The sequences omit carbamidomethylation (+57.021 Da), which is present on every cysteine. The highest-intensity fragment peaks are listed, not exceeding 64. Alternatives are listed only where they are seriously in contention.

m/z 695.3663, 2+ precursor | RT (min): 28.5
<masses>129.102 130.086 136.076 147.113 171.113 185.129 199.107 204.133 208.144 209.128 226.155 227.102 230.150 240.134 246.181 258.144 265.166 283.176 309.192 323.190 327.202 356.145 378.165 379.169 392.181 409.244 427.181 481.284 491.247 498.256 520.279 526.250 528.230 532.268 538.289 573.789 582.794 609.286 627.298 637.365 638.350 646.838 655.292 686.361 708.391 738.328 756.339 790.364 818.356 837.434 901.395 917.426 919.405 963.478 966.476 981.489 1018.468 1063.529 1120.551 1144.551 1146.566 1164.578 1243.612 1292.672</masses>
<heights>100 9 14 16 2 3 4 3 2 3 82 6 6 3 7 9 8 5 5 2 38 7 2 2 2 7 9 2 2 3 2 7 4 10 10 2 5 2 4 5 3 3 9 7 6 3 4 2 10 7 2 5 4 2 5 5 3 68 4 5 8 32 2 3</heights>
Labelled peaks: [(147.113, "y1 +K"), (246.181, "y2 +V"), (409.244, "y3 +Y"), (538.289, "y4 +E"), (708.391, "y6 +AV"), (837.434, "y7 +E"), (966.476, "y8 +E"), (1063.529, "y9 +P"), (532.268, "y9^2"), (1164.578, "y10 +T"), (582.794, "y10^2"), (1292.672, "y11 +K"), (646.838, "y11^2"), (226.155, "b2 +PK"), (327.202, "b3 +T"), (981.489, "b9"), (491.247, "b9^2"), (1144.551, "b10 +Y"), (1243.612, "b11 +V"), (129.102, "y1-H2O"), (130.086, "y1-NH3"), (520.279, "y4-H2O"), (1146.566, "y10-H2O"), (573.789, "y10-H2O^2"), (208.144, "b2-H2O"), (209.128, "b2-NH3"), (309.192, "b3-H2O"), (963.478, "b9-H2O"), (686.361, "prec-H2O^2"), (171.113, "int AV"), (199.107, "int TP"), (227.102, "int PE"), (230.150, "int KT"), (356.145, "int PEE"), (392.181, "int VEY"), (427.181, "int PEEA"), (526.250, "int PEEAV"), (655.292, "int PEEAVE"), (136.076, "Y immonium")]
Possible identities:
- PKTPEEAVEYVK | 99%
Modifications: none
Calculated mass: 1388.7187 Da
Matched intensity: 84%
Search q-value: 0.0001
Precursor neutral mass: 1388.718 Da

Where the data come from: Conditions of this sample: organism: Metallosphaera javensis; material: whole cells; treatment: none (host monoculture). Enzymatic digestion was performed using trypsin. Setup: Orbitrap Exploris 480, HCD.